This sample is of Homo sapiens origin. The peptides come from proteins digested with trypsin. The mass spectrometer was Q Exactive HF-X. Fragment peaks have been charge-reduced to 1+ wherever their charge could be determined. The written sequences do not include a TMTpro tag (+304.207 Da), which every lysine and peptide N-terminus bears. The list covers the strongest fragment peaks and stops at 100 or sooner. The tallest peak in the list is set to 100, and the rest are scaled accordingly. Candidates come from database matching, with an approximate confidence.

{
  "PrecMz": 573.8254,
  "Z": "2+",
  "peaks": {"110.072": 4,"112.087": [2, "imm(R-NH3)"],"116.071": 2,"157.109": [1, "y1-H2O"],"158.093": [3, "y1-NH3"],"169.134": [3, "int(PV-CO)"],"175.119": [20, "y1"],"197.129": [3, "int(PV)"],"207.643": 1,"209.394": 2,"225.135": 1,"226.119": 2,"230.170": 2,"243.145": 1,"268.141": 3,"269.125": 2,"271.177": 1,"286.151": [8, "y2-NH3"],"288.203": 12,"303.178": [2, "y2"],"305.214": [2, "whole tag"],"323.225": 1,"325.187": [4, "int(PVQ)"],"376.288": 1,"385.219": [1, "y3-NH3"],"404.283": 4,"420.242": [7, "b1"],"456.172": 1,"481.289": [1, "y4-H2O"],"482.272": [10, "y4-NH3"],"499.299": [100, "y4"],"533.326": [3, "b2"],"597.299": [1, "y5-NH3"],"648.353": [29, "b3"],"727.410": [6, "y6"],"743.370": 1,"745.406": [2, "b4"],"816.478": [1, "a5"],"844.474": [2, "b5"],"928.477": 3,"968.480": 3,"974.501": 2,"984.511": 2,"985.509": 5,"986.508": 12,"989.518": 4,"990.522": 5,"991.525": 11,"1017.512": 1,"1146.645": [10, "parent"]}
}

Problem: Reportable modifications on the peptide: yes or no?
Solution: None to report.

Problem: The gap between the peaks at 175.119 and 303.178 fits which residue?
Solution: Subtraction gives 128.059, which matches the residue mass of glutamine (Q) (128.059).

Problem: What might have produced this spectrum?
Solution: DIDPVQR [99%]

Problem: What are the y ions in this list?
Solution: y1, y2, y4 and y6.

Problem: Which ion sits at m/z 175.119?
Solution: m/z 175.119 = y1; the last residue (R), charge 1+.

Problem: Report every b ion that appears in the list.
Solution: b1, b2, b3, b4 and b5.

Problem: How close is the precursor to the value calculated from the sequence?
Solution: With a calculated m/z of 573.8255, the error comes to -0.2 ppm.